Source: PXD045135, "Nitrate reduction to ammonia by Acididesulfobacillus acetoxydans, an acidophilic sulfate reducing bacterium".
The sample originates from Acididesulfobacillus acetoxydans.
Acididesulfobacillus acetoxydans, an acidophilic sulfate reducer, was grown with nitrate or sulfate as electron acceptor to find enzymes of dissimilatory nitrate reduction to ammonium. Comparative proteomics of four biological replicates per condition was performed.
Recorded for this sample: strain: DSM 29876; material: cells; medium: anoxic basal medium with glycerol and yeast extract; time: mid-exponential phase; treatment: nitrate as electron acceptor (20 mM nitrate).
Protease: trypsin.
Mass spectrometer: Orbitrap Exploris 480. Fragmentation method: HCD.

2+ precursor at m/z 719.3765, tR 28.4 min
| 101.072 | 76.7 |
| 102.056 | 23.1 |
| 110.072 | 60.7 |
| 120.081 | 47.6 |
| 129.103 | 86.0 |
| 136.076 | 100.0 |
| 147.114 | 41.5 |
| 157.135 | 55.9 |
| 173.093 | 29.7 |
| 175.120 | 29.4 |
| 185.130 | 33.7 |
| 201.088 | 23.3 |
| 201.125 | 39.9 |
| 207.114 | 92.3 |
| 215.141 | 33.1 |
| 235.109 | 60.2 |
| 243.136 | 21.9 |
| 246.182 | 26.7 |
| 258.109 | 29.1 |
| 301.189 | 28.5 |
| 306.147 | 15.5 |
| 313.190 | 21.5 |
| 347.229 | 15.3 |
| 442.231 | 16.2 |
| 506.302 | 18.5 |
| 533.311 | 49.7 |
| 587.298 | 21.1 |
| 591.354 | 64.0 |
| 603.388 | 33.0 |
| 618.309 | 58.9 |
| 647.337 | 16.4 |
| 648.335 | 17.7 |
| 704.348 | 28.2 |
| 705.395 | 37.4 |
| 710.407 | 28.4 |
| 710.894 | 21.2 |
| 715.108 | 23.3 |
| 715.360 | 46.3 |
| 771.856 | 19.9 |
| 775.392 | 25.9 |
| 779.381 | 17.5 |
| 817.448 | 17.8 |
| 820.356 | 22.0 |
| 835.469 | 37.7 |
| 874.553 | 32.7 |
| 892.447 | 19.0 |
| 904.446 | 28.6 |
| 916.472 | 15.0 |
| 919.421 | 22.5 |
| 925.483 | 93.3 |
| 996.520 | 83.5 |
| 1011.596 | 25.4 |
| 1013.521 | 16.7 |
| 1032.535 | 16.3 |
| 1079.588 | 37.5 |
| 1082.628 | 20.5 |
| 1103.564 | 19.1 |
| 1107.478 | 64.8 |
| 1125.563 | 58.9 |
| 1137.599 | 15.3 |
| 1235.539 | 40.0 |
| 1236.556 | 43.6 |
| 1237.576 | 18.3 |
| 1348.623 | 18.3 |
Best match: ALQEAGYNPFSLK
Assignment confidence: 99%
PTMs: none
Elemental formula: C66H100N16O20
Calculated mass: 1436.7300 Da
Precursor error: +5.9 ppm
Matched intensity: 41%
Bond coverage: 8 of 12
From protein: Tryptophanase (tnaA, A0A8S0VXQ2)
Taxon: Acididesulfobacillus acetoxydans
Residues whose order the peaks leave open: A1-L2, G6-Y7, P9-F10, S11-L12
Peak identities: immonium Q (101.072) | immonium E (102.056) | immonium F (120.081) | y1-H2O (129.103) | immonium Y (136.076) | y1 (147.114) | a2 (157.135) | b2 (185.130) | int EAG (258.109) | b3 (313.190) | y3 (347.229) | b4 (442.231) | y5 (591.354) | y11-H2O 2+ (618.309) | y6 (705.395) | y8 (925.483) | y9 (996.520) | y10 (1125.563)